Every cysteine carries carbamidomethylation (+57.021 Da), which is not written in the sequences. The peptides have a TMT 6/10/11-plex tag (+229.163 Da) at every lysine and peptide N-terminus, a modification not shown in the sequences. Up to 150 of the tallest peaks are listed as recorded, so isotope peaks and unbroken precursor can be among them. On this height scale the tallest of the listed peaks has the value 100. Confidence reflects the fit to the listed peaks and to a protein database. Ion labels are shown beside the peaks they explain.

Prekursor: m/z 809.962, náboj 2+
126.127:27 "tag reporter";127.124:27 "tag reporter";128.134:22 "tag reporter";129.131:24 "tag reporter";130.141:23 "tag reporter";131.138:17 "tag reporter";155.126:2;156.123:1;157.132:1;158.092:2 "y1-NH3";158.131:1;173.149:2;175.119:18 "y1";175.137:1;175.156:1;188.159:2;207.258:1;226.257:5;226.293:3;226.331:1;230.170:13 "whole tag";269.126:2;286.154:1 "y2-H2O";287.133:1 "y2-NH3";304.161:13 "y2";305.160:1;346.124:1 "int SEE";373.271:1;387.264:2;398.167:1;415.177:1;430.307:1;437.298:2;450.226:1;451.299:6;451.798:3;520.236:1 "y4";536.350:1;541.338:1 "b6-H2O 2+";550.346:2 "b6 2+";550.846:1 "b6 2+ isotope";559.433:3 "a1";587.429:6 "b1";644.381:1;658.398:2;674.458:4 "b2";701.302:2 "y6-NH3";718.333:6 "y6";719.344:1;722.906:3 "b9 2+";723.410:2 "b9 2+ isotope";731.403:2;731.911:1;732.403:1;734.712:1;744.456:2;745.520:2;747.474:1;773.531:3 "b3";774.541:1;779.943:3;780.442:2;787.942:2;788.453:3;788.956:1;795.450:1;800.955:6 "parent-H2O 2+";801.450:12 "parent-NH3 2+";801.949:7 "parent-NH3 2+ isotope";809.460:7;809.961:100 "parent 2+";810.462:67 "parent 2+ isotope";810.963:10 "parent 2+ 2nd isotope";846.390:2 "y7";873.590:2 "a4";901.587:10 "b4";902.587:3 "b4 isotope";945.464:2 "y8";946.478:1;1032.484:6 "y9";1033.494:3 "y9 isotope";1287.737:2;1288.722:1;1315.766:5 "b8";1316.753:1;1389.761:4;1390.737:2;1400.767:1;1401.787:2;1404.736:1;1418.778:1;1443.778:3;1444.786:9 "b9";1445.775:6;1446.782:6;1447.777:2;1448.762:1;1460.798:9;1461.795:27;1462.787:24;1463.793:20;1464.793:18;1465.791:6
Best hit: KSVQPTSEER
Conf.: 99%
PTMs: only the fixed ones; Formula: C63[13C]8H121N17[15N]2O23; Calculated mass: 1617.9092 Da; Intensity explained: 68%; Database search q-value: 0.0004; From protein: Septin-9 (SEPTIN9, Q9UHD8); Location: 326-335; Precursor neutral mass: 1617.909 Da; Order not shown by the fragments: P5-T6, S7-E8

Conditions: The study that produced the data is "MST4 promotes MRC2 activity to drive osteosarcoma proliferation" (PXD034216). Sample from Homo sapiens. Sample conditions: strain: SaOS-2; material: osteosarcoma cells; tmt mix: MST4 overexpression and empty vector control, three replicates each. The digestion used trypsin. The mass spectrometer used was Orbitrap Fusion, with HCD as the fragmentation method.